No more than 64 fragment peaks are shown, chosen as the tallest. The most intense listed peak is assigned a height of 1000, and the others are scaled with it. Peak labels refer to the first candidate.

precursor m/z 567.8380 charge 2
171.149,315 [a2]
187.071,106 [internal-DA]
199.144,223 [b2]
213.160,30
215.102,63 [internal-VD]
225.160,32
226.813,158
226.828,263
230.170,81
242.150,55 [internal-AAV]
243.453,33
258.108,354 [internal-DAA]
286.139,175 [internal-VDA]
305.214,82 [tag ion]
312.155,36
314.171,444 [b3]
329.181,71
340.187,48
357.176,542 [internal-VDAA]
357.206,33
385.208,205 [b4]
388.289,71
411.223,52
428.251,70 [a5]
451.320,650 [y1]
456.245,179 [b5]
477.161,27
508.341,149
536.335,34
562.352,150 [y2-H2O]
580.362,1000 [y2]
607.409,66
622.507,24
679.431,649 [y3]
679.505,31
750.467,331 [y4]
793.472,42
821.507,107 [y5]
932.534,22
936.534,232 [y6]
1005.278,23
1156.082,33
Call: VVDAAVEK[+304.2071] (0.99)
Mass error: -0.2 ppm | Matched intensity: 81% | Cleavages seen: 6 of 7

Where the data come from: The protein sample was treated with trypsin for digestion. These spectra were measured on Orbitrap Fusion Lumos.